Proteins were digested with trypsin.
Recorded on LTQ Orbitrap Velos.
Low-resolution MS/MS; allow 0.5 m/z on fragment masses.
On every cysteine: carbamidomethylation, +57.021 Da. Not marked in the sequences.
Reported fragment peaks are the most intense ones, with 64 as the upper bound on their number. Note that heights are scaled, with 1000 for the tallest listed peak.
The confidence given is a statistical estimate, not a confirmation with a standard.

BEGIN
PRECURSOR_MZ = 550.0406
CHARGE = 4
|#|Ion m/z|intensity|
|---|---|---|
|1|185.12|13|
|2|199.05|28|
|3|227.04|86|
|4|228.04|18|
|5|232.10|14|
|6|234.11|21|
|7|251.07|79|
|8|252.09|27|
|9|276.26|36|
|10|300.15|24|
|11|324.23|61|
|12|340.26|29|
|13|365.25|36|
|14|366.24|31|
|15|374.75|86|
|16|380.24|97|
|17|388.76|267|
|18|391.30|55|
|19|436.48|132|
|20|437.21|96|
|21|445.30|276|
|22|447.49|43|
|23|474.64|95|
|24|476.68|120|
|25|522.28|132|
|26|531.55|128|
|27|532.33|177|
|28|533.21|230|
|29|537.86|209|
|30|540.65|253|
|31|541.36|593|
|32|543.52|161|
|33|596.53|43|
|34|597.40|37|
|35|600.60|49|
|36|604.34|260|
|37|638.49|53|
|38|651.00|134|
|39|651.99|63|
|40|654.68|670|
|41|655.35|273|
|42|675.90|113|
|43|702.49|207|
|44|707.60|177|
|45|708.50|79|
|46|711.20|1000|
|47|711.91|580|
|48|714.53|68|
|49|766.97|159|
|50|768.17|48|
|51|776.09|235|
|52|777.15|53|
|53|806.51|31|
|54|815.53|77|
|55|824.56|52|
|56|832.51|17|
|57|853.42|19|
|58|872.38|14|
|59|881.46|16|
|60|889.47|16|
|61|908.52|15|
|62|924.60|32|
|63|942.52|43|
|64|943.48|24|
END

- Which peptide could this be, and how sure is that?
  IHNANPELTDGQIQAMLR[Label:13C(6)15N(4)]R[Label:13C(6)15N(4)] - 99%

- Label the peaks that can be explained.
  y1	185.12
b2	251.07
b6 2+	324.23
b3	365.25
b7 2+	388.76
y11 3+	437.21
b8 2+	445.30
y12 3+	474.64
a5	522.28
b5-H2O	532.33
b5-NH3	533.21
y10 2+	604.34
y11 2+	654.68
b13 2+ or y12-H2O 2+	702.49
y12 2+	711.20
y13 2+	776.09
y14 2+	824.56

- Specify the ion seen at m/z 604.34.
  The identity of the m/z 604.34 peak is y10 2+: the last 10 residues (DGQIQAMLRR), charge 2+.